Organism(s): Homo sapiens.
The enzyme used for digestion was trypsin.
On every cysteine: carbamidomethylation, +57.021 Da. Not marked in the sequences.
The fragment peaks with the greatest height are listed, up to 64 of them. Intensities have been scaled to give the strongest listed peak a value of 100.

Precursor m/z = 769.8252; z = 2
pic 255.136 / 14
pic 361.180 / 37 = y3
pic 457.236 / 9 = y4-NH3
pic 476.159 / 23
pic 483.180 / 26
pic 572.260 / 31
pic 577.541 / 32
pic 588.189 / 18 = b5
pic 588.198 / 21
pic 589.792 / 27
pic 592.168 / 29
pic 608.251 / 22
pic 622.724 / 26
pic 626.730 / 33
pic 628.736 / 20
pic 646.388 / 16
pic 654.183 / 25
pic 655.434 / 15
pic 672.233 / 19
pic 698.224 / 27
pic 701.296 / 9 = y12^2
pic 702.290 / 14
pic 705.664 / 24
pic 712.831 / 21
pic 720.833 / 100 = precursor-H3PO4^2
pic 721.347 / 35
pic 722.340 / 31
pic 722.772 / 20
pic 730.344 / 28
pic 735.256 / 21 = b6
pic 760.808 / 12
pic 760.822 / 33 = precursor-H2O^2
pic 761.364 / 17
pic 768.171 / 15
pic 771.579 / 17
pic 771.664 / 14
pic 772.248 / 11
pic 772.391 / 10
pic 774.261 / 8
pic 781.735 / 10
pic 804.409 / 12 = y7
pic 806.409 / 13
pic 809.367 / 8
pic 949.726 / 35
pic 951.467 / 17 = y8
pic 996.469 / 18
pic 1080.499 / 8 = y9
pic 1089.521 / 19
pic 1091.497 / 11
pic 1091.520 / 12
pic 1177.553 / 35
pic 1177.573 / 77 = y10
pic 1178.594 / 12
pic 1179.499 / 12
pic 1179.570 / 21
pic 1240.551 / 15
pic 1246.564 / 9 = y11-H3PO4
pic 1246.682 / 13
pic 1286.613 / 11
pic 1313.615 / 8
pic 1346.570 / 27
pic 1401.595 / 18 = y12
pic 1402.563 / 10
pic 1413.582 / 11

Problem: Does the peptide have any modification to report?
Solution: Yep: phosphorylation on S3.

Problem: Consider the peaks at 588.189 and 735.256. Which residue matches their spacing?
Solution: Gap: 147.067 | Match: phenylalanine (F) | Residue mass: 147.068

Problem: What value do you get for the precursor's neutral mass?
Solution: Taking the proton mass 1.00728 off the m/z and then multiplying by 2 gives 1537.636 Da.

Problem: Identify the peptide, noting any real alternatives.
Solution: HGS(+79.97)PEFCGILGER
P(correct): 99%